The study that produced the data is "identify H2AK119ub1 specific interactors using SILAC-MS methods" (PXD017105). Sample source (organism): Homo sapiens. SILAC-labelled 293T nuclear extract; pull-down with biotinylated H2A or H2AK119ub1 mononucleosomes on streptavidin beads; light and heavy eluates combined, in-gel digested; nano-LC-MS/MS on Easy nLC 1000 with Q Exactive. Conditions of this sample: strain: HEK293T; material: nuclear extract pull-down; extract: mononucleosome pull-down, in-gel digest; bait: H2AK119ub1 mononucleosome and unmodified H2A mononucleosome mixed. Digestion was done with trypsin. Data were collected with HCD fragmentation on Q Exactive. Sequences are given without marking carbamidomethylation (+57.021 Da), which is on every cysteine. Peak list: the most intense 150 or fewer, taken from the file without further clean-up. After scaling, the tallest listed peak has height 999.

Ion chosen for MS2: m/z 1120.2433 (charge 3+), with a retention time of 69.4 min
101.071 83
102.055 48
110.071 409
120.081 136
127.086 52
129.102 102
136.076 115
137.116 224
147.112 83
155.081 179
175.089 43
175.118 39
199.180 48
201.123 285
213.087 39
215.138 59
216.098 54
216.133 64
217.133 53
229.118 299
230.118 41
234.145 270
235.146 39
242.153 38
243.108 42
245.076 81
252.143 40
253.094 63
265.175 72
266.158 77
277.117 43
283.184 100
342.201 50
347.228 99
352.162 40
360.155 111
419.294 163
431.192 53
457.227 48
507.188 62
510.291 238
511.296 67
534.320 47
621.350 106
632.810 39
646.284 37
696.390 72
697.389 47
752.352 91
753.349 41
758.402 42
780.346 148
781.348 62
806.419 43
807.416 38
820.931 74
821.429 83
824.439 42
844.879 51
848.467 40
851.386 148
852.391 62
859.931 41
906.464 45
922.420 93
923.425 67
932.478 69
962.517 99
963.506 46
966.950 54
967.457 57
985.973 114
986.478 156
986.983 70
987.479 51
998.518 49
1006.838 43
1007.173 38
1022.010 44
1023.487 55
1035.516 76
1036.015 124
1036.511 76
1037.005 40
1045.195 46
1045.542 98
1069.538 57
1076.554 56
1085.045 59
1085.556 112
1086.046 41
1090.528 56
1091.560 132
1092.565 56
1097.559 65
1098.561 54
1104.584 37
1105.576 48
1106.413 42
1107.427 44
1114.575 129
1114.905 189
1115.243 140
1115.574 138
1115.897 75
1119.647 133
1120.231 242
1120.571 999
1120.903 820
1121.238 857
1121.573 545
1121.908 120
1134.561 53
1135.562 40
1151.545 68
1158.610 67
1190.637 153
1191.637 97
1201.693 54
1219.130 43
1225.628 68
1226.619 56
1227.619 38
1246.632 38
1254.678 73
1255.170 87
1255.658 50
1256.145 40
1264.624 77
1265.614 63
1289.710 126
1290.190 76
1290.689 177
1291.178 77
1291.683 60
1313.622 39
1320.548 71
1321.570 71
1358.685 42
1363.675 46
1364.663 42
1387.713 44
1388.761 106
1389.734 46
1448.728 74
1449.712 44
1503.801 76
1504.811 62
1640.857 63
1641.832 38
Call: DLIDEGHAATQLVNQLHDVVVENNLSDK[+8.0142]QK[+8.0142]
Assignment confidence: 99%
Modified residues: a heavy SILAC label on K28 and a heavy SILAC label on K30; Bond coverage: 22 of 29; Protein's organism: Homo sapiens; Measured neutral mass: 3357.708 Da; Residues the ladder does not order: D1-L2, E5-H7, N14-L16, N24-L25, Q29-K30
Fragment matches:
101.071: imm. Q
102.055: imm. E
110.071: imm. H
137.116: y1-18
201.123: a2
229.118: b2
230.118: b2 isotope
243.108: NQ internal
245.076: DE internal
252.143: DK[+8.0142] internal
253.094: HD internal
265.175: y2-18
266.158: y2-17
283.184: y2
342.201: b3
352.162: HDV internal
419.294: y3
457.227: b4
534.320: y4
621.350: y5
632.810: b12(2+)
752.352: a7
753.349: a7 isotope
780.346: b7
781.348: b7 isotope
820.931: y14(2+)
821.429: y14(2+) isotope
848.467: y7
851.386: b8
852.391: b8 isotope
859.931: b16(2+)
922.420: b9
923.425: b9 isotope
932.478: y16-18(2+)
962.517: y8
985.973: b18(2+)
986.478: b18(2+) isotope
986.983: b18(2+) 2nd isotope
987.479: b18(2+) 3rd isotope
998.518: y17(2+)
1023.487: b10
1035.516: b19(2+)
1036.015: b19(2+) isotope
1036.511: b19(2+) 2nd isotope
1037.005: b19(2+) 3rd isotope
1076.554: b20-17(2+)
1085.045: b20(2+)
1085.556: b20(2+) isotope
1091.560: y9
1092.565: y9 isotope
1104.584: y19(2+)
1114.575: precursor-17(3+)
1114.905: precursor-17(3+) isotope
1115.243: precursor-17(3+) 2nd isotope
1115.574: precursor-17(3+) 3rd isotope
1134.561: b21(2+)
1151.545: b11
1190.637: y10
1191.637: y10 isotope
1219.130: y21(2+)
1254.678: y22(2+)
1255.170: y22(2+) isotope
1264.624: b12
1289.710: y11
1290.190: y23(2+)
1290.689: y23(2+) isotope
1363.675: b13
1388.761: y12
1503.801: y13
1504.811: y13 isotope
1640.857: y14